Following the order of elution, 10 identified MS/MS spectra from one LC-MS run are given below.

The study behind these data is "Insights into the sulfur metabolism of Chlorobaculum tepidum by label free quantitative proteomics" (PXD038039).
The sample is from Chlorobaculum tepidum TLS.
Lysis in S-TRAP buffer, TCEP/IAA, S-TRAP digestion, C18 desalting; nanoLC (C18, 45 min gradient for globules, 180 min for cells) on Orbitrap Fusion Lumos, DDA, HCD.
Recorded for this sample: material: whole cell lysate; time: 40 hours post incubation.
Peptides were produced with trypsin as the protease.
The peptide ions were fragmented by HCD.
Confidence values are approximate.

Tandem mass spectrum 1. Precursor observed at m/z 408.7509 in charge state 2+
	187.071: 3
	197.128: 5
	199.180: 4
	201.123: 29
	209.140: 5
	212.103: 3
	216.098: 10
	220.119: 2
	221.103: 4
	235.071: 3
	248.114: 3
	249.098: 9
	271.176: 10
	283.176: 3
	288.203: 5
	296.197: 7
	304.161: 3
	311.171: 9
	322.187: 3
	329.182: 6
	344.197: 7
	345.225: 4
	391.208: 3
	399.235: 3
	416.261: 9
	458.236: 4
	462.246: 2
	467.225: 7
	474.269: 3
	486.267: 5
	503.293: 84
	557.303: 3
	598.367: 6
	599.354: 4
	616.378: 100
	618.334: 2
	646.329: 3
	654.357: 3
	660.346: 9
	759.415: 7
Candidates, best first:
1) SLISQIR, 99%
Chemical formula: C35H65N11O11
Organism: Chlorobaculum tepidum
Fragment annotation: {"b2+": 201.123, "internal-SQ": 216.098, "y2-NH3+": 271.176, "y2+": 288.203, "b3-H2O+": 296.197, "internal-ISQ-H2O": 311.171, "internal-ISQ": 329.182, "y3-NH3+": 399.235, "y3+": 416.261, "y4-NH3+": 486.267, "y4+": 503.293, "y5-H2O+": 598.367, "y5-NH3+": 599.354, "y5+": 616.378}

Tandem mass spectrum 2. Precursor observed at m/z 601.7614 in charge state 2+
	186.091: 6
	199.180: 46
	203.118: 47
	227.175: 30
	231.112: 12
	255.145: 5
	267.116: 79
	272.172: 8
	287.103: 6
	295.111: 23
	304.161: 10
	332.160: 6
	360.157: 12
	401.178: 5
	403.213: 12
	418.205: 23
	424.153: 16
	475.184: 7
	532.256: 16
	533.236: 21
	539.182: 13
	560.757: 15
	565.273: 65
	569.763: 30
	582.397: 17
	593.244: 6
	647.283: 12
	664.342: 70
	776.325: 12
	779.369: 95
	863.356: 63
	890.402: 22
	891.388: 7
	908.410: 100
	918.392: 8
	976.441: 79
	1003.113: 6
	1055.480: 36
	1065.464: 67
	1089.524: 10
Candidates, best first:
1) M[Oxidation]FEDVFNER, 99%
Chemical formula: C52H75N13O18S
Organism: Chlorobaculum tepidum
Fragment annotation: {"b2-CH4SO+": 231.112, "a2+": 267.116, "b2+": 295.111, "y2+": 304.161, "b3-CH4SO+": 360.157, "y3-NH3+": 401.178, "y3+": 418.205, "b3+": 424.153, "b4-CH4SO+": 475.184, "b4+": 539.182, "y4+": 565.273, "precursor-CH4SO++": 569.763, "precursor-NH3++": 593.244, "y5+": 664.342, "y6+": 779.369, "y7-H2O+": 890.402, "y7-NH3+": 891.388, "y7+": 908.410, "y8+": 1055.480}

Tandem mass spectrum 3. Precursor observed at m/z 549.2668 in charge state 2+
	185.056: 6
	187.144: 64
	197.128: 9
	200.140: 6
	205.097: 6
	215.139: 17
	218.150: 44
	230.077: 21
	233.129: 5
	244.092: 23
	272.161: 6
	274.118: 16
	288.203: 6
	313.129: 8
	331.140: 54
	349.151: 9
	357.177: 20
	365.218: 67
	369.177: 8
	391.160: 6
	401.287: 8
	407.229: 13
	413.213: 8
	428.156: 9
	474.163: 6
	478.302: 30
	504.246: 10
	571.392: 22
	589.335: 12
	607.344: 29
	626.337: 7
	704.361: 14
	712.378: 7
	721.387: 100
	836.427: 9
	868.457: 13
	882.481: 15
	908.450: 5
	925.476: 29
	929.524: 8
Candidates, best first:
1) GDGFNEIFAK, 99%
Chemical formula: C50H72N12O16
Organism: Chlorobaculum tepidum
Fragment annotation: {"y2-H2O+": 200.140, "internal-GF": 205.097, "y2+": 218.150, "b3+": 230.077, "internal-NE": 244.092, "internal-NEI": 357.177, "y3+": 365.218, "internal-FNE": 391.160, "b5-NH3+": 474.163, "y4+": 478.302, "internal-FNEI": 504.246, "y5-H2O+": 589.335, "y5+": 607.344, "y6-NH3+": 704.361, "y6+": 721.387, "y7+": 868.457, "y8-NH3+": 908.450, "y8+": 925.476}

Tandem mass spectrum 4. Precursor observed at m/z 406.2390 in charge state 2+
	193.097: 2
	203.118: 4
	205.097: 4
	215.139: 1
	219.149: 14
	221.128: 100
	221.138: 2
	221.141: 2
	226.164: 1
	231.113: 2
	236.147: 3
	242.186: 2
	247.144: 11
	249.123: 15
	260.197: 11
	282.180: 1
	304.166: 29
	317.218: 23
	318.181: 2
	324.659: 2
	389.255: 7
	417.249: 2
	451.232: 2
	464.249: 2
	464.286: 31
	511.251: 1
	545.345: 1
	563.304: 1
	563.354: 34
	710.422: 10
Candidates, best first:
1) TFVFGLK, 99%
Chemical formula: C41H62N8O9
Organism: Chlorobaculum tepidum
Fragment annotation: {"internal-FG": 205.097, "internal-FV-CO": 219.149, "a2+": 221.128, "b2-H2O+": 231.113, "y2-H2O+": 242.186, "internal-FV": 247.144, "b2+": 249.123, "y2+": 260.197, "y5++": 282.180, "internal-VFG": 304.166, "y3+": 317.218, "internal-FGL": 318.181, "internal-VFGL": 417.249, "internal-FVFG": 451.232, "y4+": 464.286, "y5+": 563.354, "y6+": 710.422}

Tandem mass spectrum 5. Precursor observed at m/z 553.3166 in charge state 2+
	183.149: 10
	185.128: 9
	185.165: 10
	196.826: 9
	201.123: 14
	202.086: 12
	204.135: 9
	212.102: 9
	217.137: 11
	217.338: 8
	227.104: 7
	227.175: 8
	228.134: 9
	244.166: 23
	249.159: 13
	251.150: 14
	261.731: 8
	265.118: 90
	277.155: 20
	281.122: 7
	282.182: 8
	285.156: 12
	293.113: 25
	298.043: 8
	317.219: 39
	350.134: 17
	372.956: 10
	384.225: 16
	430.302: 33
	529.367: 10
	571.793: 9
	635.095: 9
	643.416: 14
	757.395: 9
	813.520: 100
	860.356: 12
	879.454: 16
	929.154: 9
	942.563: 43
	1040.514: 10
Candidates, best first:
1) YEGLNVIGLK, 99%
Chemical formula: C51H84N12O15
Organism: Chlorobaculum tepidum
Fragment annotation: {"internal-LN": 228.134, "a2+": 265.118, "internal-GLN": 285.156, "b2+": 293.113, "y3+": 317.219, "b3+": 350.134, "internal-GLNV": 384.225, "y4+": 430.302, "y5+": 529.367, "y6+": 643.416, "y8+": 813.520, "y9+": 942.563}

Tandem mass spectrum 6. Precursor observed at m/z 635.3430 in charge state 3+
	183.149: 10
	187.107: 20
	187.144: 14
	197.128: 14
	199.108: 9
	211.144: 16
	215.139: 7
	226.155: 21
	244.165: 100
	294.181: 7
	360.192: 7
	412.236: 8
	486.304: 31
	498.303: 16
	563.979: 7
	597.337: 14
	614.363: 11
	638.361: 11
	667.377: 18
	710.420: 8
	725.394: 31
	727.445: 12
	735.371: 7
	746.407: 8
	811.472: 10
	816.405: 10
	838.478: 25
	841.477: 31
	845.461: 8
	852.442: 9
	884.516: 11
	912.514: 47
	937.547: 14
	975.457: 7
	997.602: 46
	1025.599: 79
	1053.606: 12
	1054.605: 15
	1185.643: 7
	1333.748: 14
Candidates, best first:
1) DVPTGTPEGLVISSFTKR, 90%
Chemical formula: C84H138N22O28
Organism: Chlorobaculum tepidum
Fragment annotation: {"a2+": 187.107, "y16+++": 563.979, "y5+": 638.361, "y12++": 667.377, "y6+": 725.394, "y14++": 746.407, "y7+": 838.478, "y16++": 845.461, "y8+": 937.547, "y12+": 1333.748}

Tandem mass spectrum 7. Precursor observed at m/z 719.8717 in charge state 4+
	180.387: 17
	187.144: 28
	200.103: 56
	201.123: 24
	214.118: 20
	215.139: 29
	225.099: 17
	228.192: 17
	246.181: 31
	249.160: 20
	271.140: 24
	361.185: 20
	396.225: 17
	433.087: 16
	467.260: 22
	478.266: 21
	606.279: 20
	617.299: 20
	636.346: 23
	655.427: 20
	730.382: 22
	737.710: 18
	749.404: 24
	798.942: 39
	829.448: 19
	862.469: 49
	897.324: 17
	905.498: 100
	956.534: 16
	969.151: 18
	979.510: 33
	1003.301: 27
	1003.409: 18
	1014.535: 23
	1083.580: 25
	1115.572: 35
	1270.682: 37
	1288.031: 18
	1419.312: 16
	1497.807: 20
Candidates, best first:
1) GAAATLYGSGAM[Oxidation]GGVVNITGHLPDKFEVK, 90%
Chemical formula: C127H202N34O40S
Organism: Chlorobaculum tepidum
Fragment annotation: {"internal-TL-CO": 187.144, "b3+": 200.103, "internal-VN": 214.118, "internal-TL": 215.139, "y2+": 246.181, "b4+": 271.140, "b6-H2O+": 467.260, "y13++": 749.404, "y14++": 798.942, "y7+": 862.469, "y17++": 905.498, "y19++": 1014.535, "y11+": 1270.682, "y13+": 1497.807}

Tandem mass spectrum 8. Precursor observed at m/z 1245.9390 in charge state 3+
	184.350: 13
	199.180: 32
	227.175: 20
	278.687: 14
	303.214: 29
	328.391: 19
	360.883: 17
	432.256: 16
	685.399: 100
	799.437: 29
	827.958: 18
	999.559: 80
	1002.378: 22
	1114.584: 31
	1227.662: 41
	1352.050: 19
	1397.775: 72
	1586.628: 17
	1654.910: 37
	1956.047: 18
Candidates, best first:
1) LIDENGAEYETSSNAWSVDGSIGILDSLNPGVEKR, 90%
Chemical formula: C160H251N43O60
Organism: Chlorobaculum tepidum
Fragment annotation: {"a2+": 199.180, "b2+": 227.175, "y2+": 303.214, "y3+": 432.256, "y6+": 685.399, "y7+": 799.437, "y16++": 827.958, "y9+": 999.559, "y10+": 1114.584, "y11+": 1227.662, "y13+": 1397.775, "y16+": 1654.910, "y19+": 1956.047}

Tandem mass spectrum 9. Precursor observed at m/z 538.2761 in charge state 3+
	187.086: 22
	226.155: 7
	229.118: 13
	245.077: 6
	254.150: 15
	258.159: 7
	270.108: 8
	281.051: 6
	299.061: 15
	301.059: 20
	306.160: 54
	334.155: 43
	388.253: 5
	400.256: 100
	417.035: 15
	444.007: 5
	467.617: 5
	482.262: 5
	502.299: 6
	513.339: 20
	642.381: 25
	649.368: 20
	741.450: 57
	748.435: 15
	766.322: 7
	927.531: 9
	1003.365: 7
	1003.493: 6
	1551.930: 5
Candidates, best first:
1) WYPGDFVVFNAGLK, 90%
Chemical formula: C80H109N17O19
Organism: Chlorobaculum tepidum
Fragment annotation: {"y4+": 388.253, "y5+": 502.299, "y6+": 649.368, "y7+": 748.435, "b6+": 766.322}

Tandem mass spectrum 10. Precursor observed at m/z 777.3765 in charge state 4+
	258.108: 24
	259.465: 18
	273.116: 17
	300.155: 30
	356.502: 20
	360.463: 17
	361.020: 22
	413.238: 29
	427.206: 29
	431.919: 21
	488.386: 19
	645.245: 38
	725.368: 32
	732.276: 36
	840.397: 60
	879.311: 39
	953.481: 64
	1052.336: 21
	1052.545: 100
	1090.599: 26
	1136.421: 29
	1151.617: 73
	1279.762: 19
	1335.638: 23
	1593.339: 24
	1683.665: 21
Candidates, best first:
1) DRDEESM[Oxidation]QEFFLADLLVVLDANLHDR, 90%
Chemical formula: C134H208N36O47S
Organism: Chlorobaculum tepidum
Fragment annotation: {"internal-QE": 258.108, "y2-NH3+": 273.116, "internal-LAD": 300.155, "internal-LADL": 413.238, "y3+": 427.206, "b5+": 645.245, "y6+": 725.368, "b6+": 732.276, "y7+": 840.397, "b7+": 879.311, "y8+": 953.481, "y9+": 1052.545, "b9+": 1136.421, "y10+": 1151.617}